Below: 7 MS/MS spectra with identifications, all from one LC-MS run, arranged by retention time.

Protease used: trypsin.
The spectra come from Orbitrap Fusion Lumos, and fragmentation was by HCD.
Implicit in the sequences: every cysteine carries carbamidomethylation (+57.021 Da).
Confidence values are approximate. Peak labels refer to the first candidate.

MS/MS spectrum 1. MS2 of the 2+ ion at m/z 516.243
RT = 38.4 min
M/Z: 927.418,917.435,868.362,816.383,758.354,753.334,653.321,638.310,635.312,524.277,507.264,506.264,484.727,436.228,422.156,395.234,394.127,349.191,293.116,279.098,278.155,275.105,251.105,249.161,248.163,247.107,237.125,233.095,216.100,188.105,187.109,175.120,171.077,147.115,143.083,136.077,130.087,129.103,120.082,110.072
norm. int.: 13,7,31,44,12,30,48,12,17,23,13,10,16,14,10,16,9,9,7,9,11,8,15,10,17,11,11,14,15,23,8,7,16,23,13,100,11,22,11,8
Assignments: 147.115 = y1 +K, 248.163 = y2 +T, 395.234 = y3 +F, 524.277 = y4 +E, 653.321 = y5 +E, 816.383 = y6 +Y, 917.435 = y7 +T, 216.100 = b2 +NT, 129.103 = y1-H2O, 130.087 = y1-NH3, 506.264 = y4-H2O, 635.312 = y5-H2O, 188.105 = a2, 275.105 = internal YE-H2O, 293.116 = internal YE, 120.082 = immonium F, 136.077 = immonium Y
Putative peptide: NTYEEFTK
Probability correct: 0.99
Lower-ranked matches: none
Elemental formula: C46H66N10O17
Order taken from the database: none

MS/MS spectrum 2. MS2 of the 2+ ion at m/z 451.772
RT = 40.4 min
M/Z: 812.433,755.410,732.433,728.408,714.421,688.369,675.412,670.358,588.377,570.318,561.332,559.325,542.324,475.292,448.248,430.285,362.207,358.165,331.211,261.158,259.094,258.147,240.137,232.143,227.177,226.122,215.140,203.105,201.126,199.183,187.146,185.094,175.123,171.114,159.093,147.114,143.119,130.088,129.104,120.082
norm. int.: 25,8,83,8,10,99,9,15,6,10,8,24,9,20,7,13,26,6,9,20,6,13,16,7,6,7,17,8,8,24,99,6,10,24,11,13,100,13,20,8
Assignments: 147.114 = y1 +K, 261.158 = y2 +N, 362.207 = y3 +T, 475.292 = y4 +L, 588.377 = y5 +I, 675.412 = y6 +S, 732.433 = y7 +G, 171.114 = b2 +AV, 129.104 = y1-H2O, 130.088 = y1-NH3, 714.421 = y7-H2O, 143.119 = a2, 240.137 = internal GSI-H2O, 258.147 = internal GSI
Putative peptide: AVGSILTNK
Probability correct: 0.99
Lower-ranked matches: none
Elemental formula: C39H71N11O13
Order taken from the database: A1-V2

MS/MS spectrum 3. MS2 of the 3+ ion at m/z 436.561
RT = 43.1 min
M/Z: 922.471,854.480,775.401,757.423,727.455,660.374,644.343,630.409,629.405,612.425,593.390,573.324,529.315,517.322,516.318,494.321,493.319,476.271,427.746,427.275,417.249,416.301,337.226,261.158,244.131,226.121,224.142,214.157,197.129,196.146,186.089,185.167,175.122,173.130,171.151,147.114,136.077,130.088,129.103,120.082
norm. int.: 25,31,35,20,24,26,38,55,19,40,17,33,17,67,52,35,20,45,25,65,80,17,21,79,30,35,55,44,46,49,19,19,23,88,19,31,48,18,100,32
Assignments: 147.114 = y1 +K, 660.374 = y5, 775.401 = y6 +D, 922.471 = y7 +F, 129.103 = y1-H2O, 130.088 = y1-NH3, 173.130 = a2, 120.082 = immonium F
Putative peptide: SIANFDEEVRK
Probability correct: 0.90
Lower-ranked matches: none
Elemental formula: C56H90N16O20
Order taken from the database: S1-N4, E7-R10

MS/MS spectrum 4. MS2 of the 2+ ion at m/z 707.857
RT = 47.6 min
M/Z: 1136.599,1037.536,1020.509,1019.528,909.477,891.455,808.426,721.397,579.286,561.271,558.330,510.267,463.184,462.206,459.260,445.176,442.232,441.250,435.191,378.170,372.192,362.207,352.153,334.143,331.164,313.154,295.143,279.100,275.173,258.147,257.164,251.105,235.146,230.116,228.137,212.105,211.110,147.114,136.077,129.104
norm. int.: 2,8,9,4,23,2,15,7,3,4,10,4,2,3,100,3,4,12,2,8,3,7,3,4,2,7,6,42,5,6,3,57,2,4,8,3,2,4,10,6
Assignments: 147.114 = y1 +K, 275.173 = y2 +Q, 362.207 = y3 +S, 459.260 = y4 +P, 558.330 = y5 +V, 721.397 = y6 +Y, 808.426 = y7 +S, 909.477 = y8 +T, 1037.536 = y9 +Q, 1136.599 = y10 +V, 279.100 = b2 +DY, 378.170 = b3 +V, 129.104 = y1-H2O, 257.164 = y2-H2O, 258.147 = y2-NH3, 441.250 = y4-H2O, 442.232 = y4-NH3, 1019.528 = y9-H2O, 1020.509 = y9-NH3, 510.267 = y9-H2O++, 251.105 = a2, 212.105 = internal QT-H2O, 228.137 = internal VQ, 230.116 = internal QT, 295.143 = internal PSQ-H2O, 313.154 = internal PSQ, 334.143 = internal TSY-H2O, 352.153 = internal TSY, 136.077 = immonium Y
Putative peptide: DYVQTSYVPSQK
Probability correct: 0.90
Lower-ranked matches: none
Elemental formula: C63H95N15O22
Order taken from the database: D1-Y2

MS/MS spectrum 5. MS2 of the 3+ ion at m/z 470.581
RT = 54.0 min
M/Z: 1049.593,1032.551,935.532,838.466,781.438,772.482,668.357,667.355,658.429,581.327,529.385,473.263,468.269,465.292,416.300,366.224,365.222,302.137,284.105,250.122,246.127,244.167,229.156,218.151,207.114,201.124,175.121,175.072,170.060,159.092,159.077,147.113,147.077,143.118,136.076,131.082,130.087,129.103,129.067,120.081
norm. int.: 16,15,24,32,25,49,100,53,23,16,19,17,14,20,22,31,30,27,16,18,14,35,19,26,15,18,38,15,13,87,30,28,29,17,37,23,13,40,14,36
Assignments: 175.121 = y1 +R, 416.300 = y3 +LK, 529.385 = y4 +I, 658.429 = y5 +E, 772.482 = y6 +N, 935.532 = y7 +Y, 468.269 = y7++, 1049.593 = y8 +N, 175.072 = b2 +SS, 1032.551 = y8-NH3, 147.077 = a2, 136.076 = immonium Y, 159.092 = immonium W
Putative peptide: SSWNYNEILKR
Probability correct: 0.99
Lower-ranked matches: none
Elemental formula: C63H96N18O19
Order taken from the database: L9-K10

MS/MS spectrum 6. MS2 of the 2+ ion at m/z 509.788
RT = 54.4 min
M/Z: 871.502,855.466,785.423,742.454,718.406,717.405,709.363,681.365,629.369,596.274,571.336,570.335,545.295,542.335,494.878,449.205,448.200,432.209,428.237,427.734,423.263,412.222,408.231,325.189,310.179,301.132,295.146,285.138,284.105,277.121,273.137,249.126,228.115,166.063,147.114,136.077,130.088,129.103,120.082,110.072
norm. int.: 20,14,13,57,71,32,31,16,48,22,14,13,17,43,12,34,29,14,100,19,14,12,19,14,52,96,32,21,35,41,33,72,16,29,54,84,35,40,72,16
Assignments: 147.114 = y1 +K, 542.335 = y5, 629.369 = y6 +S, 742.454 = y7 +I, 871.502 = y8 +E, 277.121 = b2 +FE, 129.103 = y1-H2O, 130.088 = y1-NH3, 249.126 = a2, 325.189 = internal PNL, 412.222 = internal ISPN, 120.082 = immonium F
Putative peptide: FEISPNLAK
Probability correct: 0.99
Lower-ranked matches: none
Elemental formula: C47H75N11O14
Order taken from the database: P5-A8

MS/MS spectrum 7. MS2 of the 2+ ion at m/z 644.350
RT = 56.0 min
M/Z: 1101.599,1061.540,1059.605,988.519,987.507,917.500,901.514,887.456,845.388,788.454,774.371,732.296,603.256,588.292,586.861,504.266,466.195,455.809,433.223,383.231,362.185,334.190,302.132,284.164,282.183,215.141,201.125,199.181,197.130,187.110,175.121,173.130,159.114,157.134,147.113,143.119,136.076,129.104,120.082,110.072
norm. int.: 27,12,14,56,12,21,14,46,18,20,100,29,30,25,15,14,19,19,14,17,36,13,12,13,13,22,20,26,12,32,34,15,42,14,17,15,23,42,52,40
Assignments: 175.121 = y1 +R, 588.292 = y5, 774.371 = y6 +W, 887.456 = y7 +I, 1101.599 = y9 +LT, 187.110 = b2 +VS, 282.183 = b3-H2O, 383.231 = b4-H2O, 159.114 = a2
Putative peptide: VSLTIWNNANR
Probability correct: 0.99
Lower-ranked matches: none
Elemental formula: C56H90N18O17
Order taken from the database: V1-S2, L3-T4, N7-N10